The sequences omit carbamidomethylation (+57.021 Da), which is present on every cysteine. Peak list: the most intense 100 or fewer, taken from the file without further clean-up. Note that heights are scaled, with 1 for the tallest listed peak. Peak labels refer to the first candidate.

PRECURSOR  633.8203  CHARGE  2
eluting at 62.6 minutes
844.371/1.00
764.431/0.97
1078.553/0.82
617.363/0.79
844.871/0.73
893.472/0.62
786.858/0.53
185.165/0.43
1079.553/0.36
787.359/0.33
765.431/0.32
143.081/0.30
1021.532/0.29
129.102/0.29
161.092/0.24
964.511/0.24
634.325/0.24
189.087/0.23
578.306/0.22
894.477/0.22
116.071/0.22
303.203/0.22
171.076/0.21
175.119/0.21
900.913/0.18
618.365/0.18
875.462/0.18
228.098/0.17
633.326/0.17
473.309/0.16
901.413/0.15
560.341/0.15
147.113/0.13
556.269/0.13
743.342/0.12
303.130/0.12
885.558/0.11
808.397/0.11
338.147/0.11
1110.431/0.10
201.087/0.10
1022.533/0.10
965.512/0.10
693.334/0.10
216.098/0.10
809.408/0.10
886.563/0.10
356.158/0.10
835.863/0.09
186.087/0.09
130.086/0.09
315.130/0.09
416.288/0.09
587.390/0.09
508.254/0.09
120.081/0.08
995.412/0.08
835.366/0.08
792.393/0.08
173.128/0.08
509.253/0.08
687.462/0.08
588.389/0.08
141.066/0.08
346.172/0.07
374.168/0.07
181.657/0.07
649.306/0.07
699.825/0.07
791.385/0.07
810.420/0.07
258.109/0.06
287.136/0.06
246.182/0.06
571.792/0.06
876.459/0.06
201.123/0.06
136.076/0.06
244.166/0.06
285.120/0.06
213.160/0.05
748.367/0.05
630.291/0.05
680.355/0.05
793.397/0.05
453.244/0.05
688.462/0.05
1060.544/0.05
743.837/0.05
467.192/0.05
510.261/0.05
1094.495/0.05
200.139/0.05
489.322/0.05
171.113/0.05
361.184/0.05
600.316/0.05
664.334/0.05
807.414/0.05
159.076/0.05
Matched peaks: 147.113 is y1 +K, 246.182 is y2 +V, 303.203 is y3 +G, 416.288 is y4 +L, 473.309 is y5 +G, 560.341 is y6 +S, 617.363 is y7 +G, 764.431 is y8 +F, 893.472 is y9 +E, 964.511 is y10 +A, 1021.532 is y11 +G, 1078.553 is y12 +G, 189.087 is b2 +ST, 303.130 is b4 +GG, 374.168 is b5 +A, 129.102 is y1-H2O, 130.086 is y1-NH3, 875.462 is y9-H2O, 1060.544 is y12-H2O, 171.076 is b2-H2O, 228.098 is b3-H2O, 285.120 is b4-H2O, 356.158 is b5-H2O, 161.092 is a2, 346.172 is a5, 141.066 is internal TG-H2O, 159.076 is internal TG, 171.113 is internal GL, 186.087 is internal GGA, 201.087 is internal AE, 216.098 is internal TGG, 258.109 is internal GAE, 287.136 is internal TGGA, 315.130 is internal GGAE, 120.081 is imm. F, 618.365 is y7 isotope, 765.431 is y8 isotope, 876.459 is y9-H2O isotope, 894.477 is y9 isotope, 965.512 is y10 isotope, 1022.533 is y11 isotope, 1079.553 is y12 isotope
Putative peptide: STGGAEFGSGLGVK
Conf.: very high
Theoretical neutral mass: 1265.6252 Da
Precursor error: +0.7 ppm
Explained intensity: 52%
Cleavages seen: 12 of 13
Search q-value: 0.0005
Protein match: Fructose-bisphosphate aldolase (fba, P9WQA3)
Observed mass: 1265.626 Da
Order not fixed by the main ion series: S1-T2

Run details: The sample originates from Mycobacterium tuberculosis H37Rv. Enzymatic digestion was performed using trypsin. Run on Orbitrap Eclipse.